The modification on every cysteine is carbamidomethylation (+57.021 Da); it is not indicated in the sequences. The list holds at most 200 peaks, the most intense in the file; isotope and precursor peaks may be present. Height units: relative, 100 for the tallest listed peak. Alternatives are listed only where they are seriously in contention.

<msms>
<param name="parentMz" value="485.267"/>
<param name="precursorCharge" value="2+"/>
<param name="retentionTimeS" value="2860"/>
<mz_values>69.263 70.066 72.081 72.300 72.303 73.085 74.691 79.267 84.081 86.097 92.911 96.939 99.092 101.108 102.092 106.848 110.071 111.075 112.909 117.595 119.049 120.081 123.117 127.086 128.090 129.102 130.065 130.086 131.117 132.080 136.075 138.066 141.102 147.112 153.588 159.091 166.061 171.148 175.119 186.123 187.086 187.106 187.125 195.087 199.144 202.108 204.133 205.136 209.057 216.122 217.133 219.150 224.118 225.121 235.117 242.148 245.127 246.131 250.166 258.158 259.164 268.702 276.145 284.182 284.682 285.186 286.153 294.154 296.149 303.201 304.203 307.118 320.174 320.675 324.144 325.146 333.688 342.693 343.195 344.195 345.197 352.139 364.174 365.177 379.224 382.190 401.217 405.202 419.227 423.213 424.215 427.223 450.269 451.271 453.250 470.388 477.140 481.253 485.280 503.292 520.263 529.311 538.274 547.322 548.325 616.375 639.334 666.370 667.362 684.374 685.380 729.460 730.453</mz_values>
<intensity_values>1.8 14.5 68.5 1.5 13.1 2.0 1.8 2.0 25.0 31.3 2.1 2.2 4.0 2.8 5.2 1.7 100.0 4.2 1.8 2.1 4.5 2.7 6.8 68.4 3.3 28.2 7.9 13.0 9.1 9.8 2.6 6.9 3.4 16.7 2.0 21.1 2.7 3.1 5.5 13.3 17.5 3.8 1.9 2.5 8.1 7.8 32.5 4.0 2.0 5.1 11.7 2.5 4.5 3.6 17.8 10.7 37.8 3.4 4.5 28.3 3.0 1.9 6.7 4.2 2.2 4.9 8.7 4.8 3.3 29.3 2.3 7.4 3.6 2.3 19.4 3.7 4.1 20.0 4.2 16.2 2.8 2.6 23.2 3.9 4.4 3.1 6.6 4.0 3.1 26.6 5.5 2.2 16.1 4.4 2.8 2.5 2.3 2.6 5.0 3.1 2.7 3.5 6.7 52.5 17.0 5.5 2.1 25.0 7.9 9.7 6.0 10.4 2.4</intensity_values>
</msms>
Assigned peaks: y1 +K at 147.112, y2 +G at 204.133, y3 +V at 303.201, y4 +F at 450.269, y5 +P at 547.322, y6 +H at 684.374, y6(2+) at 342.693, b2 +VW at 286.153, b3 +H at 423.213, b4 +P at 520.263, y1-H2O at 129.102, y1-NH3 at 130.086, y2-H2O at 186.123, y2-NH3 at 187.106, y7-NH3(2+) at 427.223, b3-H2O at 405.202, a2 at 258.158, int(PF-CO) at 217.133, int(HP) at 235.117, int(PF) at 245.127, int(WH-CO) at 296.149, int(WH) at 324.144, int(PFV) at 344.195, int(PFVG) at 401.217, int(HPFV) at 481.253, imm(P) at 70.066, imm(V) at 72.081, imm(K-NH3) at 84.081, imm(K) at 101.108, imm(H) at 110.071, imm(F) at 120.081, imm(W) at 159.091, imm(V) isotope at 73.085, imm(H) isotope at 111.075, y2-H2O isotope at 187.125, y2 isotope at 205.136, int(PF) isotope at 246.131, a2 isotope at 259.164, y3 isotope at 304.203, int(WH) isotope at 325.146, y6(2+) isotope at 343.195, int(PFV) isotope at 345.197, b3 isotope at 424.215, y4 isotope at 451.271, y5 isotope at 548.325, y6 isotope at 685.380
Putative peptide: VWHPFVGK, almost certain, 99%
Modified residues: none | Chemical formula: C49H68N12O9 | Share of listed intensity explained: 62% | Bonds covered: 6 of 7 | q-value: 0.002 | Taxon: Nitrospira moscoviensis | Cleavage: one end was not made by the enzyme | Residues the ladder does not order: V1-W2

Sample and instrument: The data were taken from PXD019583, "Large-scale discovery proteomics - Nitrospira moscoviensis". The sample derives from Nitrospira moscoviensis. Cleavage enzyme: trypsin. The measurements were made on Q Exactive.